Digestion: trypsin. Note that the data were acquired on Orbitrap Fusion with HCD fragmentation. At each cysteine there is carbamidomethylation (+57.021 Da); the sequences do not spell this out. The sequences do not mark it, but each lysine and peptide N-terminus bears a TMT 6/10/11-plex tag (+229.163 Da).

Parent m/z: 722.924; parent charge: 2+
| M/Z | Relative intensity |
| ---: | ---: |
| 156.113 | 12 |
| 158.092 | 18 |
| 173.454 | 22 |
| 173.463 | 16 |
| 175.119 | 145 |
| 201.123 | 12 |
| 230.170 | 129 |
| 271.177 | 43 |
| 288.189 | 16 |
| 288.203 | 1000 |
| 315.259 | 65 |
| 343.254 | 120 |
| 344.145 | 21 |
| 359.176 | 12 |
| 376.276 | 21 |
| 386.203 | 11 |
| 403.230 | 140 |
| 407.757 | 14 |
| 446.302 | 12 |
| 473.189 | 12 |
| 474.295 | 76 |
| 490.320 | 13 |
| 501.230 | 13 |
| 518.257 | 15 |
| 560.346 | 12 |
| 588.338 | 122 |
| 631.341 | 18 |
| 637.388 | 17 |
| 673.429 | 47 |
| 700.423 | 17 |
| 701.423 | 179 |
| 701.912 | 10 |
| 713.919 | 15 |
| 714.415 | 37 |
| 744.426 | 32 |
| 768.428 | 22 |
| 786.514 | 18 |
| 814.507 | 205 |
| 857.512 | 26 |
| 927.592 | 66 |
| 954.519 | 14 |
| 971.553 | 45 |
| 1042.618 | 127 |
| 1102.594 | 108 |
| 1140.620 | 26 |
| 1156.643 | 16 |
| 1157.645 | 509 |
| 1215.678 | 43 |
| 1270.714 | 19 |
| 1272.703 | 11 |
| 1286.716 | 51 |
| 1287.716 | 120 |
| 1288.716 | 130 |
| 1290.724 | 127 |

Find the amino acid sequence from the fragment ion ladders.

The precursor's neutral mass is 1443.833 Da, given m/z 722.924 and charge 2+.

y series, C-terminal end first, starting from the mass of water plus a proton (19.018):
y1 175.119: +156.101 = R
y2 288.203: +113.084 = L/I
y3 403.230: +115.027 = D
y4 518.257: +115.027 = D
y5 631.341: +113.084 = L/I
y6 744.426: +113.085 = L/I
y7 857.512: +113.086 = L/I
y8 971.553: +114.041 = N
y9 1102.594: +131.041 = M
Final y -> MH+: 342.25 = L/I with the terminal +229.16

b fragments, read from the N-terminus, starting with one proton (1.007):
b1 343.254: +342.247 = L/I with the terminal +229.16
b2 474.295: +131.041 = M
b3 588.338: +114.043 = N
b4 701.423: +113.085 = L/I
b5 814.507: +113.084 = L/I
b6 927.592: +113.085 = L/I
b7 1042.618: +115.026 = D
b8 1157.645: +115.027 = D
Last b ion to MH+ minus water: 269.19 = possibly L/I + R (order not shown)

The match is the peptide LMNLLIDDIR. Its calculated mass is 1443.832 Da. The masses do not tell L from I, so that choice is not read from the ladders.

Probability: 99%
Fragment assignments:
- 158.092: y1-NH3
- 175.119: y1
- 230.170: intact tag
- 271.177: y2-NH3
- 288.203: y2
- 315.259: a1
- 343.254: b1
- 344.145: int. IDD
- 359.176: int. MNL
- 386.203: y3-NH3
- 403.230: y3
- 446.302: a2
- 474.295: b2
- 501.230: y4-NH3
- 518.257: y4
- 560.346: a3
- 588.338: b3
- 631.341: y5
- 673.429: a4
- 701.423: b4
- 713.919: precursor-H2O^2
- 714.415: precursor-NH3^2
- 744.426: y6
- 786.514: a5
- 814.507: b5
- 857.512: y7
- 927.592: b6
- 954.519: y8-NH3
- 971.553: y8
- 1042.618: b7
- 1102.594: y9
- 1140.620: b8-NH3
- 1157.645: b8